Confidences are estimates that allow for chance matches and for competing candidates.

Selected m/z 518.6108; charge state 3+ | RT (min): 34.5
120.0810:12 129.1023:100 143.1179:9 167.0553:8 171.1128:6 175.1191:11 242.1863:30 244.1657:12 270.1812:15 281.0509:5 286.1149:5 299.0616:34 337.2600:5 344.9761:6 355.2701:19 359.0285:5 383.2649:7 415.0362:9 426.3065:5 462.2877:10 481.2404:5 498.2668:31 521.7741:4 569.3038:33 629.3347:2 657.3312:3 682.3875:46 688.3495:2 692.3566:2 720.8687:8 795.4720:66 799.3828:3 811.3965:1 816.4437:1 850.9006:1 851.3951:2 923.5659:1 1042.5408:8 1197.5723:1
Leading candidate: LGNNLPEKDISEPK 0.90
PTMs: none
Intensity explained: 29%
From protein: Zinc finger protein 516 (Znf516, Q7TSH3)
Measured neutral mass: 1552.811 Da
Identified fragments: y2 +PK at 244.1657; y6 at 688.3495; y7 +K at 816.4437; y9 +PE at 1042.5408; y9++ at 521.7741; y12++ +NNL at 692.3566; y13++ +G at 720.8687; b2 +LG at 171.1128; y1-H2O at 129.1023; a2 at 143.1179
Probable co-eluting peptide: IKIIAPPER (2+), giving y1 at 175.1191; b2 at 242.1863; b3 at 355.2701; y4 at 498.2668; y5 at 569.3038; y6 at 682.3875; y7 at 795.4720; y8 at 923.5659

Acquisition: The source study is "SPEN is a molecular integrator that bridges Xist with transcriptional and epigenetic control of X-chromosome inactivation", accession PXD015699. The sample under study is from Mus musculus. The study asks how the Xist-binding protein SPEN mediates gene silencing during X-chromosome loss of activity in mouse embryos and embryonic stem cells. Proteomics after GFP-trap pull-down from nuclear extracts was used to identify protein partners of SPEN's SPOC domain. The sample: material: nuclear extract; extract: GFP-trap immunoprecipitate. Proteins were digested with trypsin. Instrument: Q Exactive HF-X, HCD.